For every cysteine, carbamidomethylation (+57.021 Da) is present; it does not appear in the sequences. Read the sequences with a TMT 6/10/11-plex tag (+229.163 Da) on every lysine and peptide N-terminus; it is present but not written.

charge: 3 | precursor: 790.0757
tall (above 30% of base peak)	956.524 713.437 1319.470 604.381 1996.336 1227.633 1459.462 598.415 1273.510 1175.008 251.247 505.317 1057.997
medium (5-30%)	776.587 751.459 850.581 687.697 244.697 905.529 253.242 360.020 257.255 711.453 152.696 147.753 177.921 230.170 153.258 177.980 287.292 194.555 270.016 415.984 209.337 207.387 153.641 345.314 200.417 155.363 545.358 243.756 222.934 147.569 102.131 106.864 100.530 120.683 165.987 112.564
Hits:
1) LALADAGDTMEDANFVEK	90%
Chemical formula: C97[13C]8H168N22[15N]2O35S; Calculated monoisotopic mass: 2367.2034 Da; Explained intensity: 24%; Species: Mytilus galloprovincialis
Annotation: 505.317 y2+ | 604.381 y3+ | 751.459 y4+ | 598.415 b4+ | 713.437 b5+ | 956.524 b8+ | 230.170 tag ion

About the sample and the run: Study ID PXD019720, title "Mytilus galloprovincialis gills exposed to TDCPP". Sample species: Mytilus galloprovincialis. Sample details: run type: fraction series; material: gills; mixed conditions: control, solvent control (acetone) and TDCPP 10 µg/L at 7 and 28 days; extract: high pH reversed-phase peptide fraction; fraction: fraction 3. The sample was digested using trypsin. Which instrument? LTQ Orbitrap Elite.